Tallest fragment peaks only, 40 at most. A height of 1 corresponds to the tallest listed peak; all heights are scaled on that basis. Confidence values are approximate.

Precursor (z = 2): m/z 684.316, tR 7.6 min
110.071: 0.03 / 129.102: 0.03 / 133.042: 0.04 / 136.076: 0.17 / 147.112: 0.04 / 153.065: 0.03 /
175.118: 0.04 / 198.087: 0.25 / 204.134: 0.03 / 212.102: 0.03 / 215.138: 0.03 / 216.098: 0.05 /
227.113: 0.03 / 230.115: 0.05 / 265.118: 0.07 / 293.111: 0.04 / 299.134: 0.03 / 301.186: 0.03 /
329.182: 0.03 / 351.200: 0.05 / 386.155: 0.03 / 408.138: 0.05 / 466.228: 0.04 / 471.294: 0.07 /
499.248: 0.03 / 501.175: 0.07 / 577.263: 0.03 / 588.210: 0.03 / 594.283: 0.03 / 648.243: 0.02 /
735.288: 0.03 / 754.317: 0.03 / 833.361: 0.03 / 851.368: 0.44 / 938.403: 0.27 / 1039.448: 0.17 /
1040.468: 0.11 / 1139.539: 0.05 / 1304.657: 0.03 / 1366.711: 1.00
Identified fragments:
851.37 y7+
938.40 y8+
198.09 b3-H2O+
1039.45 y9+
501.18 internal PC(cam)QD
216.10 b3+
351.20 y3+
147.11 y1+
466.23 y4+
133.04 imm(C(cam))
215.14 internal LT
129.10 y1-H2O+
204.13 y2+
329.18 b4+
594.28 y5+
301.19 a4+
754.32 y6+
577.26 y5-NH3+
833.36 y7-H2O+
499.25 b6-H2O+
648.24 internal PC(cam)QDF
Interpretation: GSALTSPC(cam)QDFGK, very high
PTMs: carbamidomethylation on C8
Chemical formula: C57H90N16O21S
Calculated mass: 1366.6187 Da
Intensity explained: 48%
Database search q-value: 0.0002
Residues the ladder does not order: G1-A3

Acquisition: Sample conditions: material: cells. Protease used: trypsin. Mass spectrometer: Orbitrap Fusion Lumos.